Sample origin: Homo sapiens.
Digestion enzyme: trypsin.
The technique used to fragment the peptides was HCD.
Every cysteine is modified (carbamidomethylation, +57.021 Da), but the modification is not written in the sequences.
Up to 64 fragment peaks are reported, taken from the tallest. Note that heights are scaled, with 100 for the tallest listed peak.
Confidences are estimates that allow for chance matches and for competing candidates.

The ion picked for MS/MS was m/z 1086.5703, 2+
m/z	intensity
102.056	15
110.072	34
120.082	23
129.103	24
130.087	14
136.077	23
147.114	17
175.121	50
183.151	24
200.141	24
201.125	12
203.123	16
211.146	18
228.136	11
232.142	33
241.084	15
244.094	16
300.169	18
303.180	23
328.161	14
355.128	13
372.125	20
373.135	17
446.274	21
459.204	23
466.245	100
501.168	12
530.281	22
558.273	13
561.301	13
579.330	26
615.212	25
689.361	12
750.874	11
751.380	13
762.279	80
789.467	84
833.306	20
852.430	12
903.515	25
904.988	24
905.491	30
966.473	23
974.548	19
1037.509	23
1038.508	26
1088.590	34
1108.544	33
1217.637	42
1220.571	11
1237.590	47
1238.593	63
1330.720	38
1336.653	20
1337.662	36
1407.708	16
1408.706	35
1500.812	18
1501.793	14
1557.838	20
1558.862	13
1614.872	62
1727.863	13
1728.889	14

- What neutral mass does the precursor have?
  Computed: 2171.126 Da. Method: (m/z − 1.00728) × 2.

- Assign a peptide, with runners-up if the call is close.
  MVGGGGVGGGLLENANPLIYQR (0.99)

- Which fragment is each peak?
  Imm-E: 102.056
Imm-Y: 136.077
y1: 175.121
a2: 203.123
int. GGL: 228.136
y2: 303.180
b6: 459.204
y3: 466.245
a7: 530.281
b7: 558.273
y4: 579.330
y6: 789.467
y7: 903.515
y18-H2O++: 905.491
y8: 974.548
y9: 1088.590
y10: 1217.637
y11: 1330.720
y13: 1500.812
y14: 1557.838
y15: 1614.872

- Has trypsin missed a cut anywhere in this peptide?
  No missed cleavages.

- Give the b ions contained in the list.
  b6 and b7.